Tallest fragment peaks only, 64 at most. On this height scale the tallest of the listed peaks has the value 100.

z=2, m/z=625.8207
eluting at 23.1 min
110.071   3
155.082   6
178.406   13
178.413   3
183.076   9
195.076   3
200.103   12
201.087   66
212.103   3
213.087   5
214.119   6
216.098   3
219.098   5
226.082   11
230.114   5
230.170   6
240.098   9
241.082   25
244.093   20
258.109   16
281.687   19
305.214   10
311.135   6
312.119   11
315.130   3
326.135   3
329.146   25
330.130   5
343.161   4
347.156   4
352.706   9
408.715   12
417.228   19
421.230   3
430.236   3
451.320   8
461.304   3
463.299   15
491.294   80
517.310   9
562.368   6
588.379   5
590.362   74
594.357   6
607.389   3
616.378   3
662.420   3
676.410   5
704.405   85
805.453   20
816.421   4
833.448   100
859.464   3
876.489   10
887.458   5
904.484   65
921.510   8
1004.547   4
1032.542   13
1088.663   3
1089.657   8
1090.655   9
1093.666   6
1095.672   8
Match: [+304.2071]-WVNEAQEA, probability 0.99
Mods: a TMTpro tag on the N-terminus
Molecular formula: C49[13C]7H84N12[15N]2O18
Calculated monoisotopic mass: 1249.6264 Da
Backbone bonds with an ion: 6 of 7
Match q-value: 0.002
Organism: Homo sapiens
Neutral mass: 1249.627 Da
Termini: one end was not made by the enzyme
Order not shown by the fragments: E7-A8
Peak labels: int(AQ) (200.10), y2-H2O (201.09), int(VN) (214.12), int(NE-CO) (216.10), y2 (219.10), int(NE-H2O) (226.08), int(QE-CO) (230.11), int(QE-H2O) (240.10), int(NE) (244.09), int(QE) (258.11), whole tag (305.21), int(NEA) (315.13), y3-H2O (329.15), y3-NH3 (330.13), int(VNE) (343.16), y3 (347.16), a1 (463.30), b1 (491.29), a2 (562.37), b2 (590.36), a3 (676.41), b3 (704.41), a4 (805.45), b4-NH3 (816.42), b4 (833.45), a5 (876.49), b5-NH3 (887.46), b5 (904.48), a6 (1004.55), b6 (1032.54)

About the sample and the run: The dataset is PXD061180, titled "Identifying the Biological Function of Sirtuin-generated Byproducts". Sampled organism(s): Homo sapiens. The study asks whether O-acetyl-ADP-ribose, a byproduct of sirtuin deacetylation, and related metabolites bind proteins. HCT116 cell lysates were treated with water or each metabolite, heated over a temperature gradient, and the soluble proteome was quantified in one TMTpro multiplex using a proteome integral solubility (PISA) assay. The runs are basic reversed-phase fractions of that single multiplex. Sample conditions: strain: HCT116; material: cell lysate; extract: soluble fraction after 48-58 °C heat gradient; multiplexed treatments: water control, O-acetyl-ADP-ribose, ADP-ribose, nicotinamide, NAD, AMP (1 mM each). Digestion: trypsin. Setup: Orbitrap Fusion Lumos, HCD.